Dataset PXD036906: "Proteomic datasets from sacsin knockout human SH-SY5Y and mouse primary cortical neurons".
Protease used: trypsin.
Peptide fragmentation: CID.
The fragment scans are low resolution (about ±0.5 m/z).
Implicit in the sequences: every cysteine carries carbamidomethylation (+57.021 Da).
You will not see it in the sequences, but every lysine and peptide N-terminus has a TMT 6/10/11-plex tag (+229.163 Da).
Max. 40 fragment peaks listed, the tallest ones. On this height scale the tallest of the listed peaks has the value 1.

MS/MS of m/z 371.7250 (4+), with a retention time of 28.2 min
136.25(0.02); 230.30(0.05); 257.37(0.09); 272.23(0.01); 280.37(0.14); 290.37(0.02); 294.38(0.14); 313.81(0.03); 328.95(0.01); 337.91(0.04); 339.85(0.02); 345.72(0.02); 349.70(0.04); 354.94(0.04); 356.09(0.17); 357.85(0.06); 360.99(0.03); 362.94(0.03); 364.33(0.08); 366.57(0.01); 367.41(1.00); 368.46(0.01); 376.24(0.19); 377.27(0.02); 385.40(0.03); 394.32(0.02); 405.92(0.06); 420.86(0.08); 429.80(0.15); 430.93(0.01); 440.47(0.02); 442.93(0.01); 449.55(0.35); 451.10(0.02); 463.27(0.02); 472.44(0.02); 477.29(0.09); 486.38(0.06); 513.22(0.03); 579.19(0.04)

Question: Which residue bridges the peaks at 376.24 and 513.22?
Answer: Measured gap 136.98 versus residue mass 137.06: a match to histidine (H).

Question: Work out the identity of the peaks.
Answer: 376.24 = y_1 +K, 513.22 = y_2 +H, 257.37 = y_2²⁺, 313.81 = y_3²⁺ +L, 405.92 = y_5²⁺ +LA, 449.55 = y_6²⁺ +S, 294.38 = b_3²⁺ +YGH, 337.91 = b_4²⁺ +S, 394.32 = b_5²⁺ +L, 429.80 = b_6²⁺ +A, 486.38 = b_7²⁺ +L, 420.86 = b_6-H2O²⁺, 477.29 = b_7-H2O²⁺, 367.41 = precursor-H2O⁴⁺, 377.27 = y_1 isotope

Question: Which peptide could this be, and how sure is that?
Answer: YGHSLALHK (confidence 0.99)

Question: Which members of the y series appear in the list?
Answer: y1, y2, y3, y5 and y6.

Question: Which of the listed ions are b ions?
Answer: b3, b4, b5, b6 and b7.

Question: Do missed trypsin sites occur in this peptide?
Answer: No missed sites.

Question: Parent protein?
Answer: Attractin (Atrn, Q9WU60), residues 392 to 400.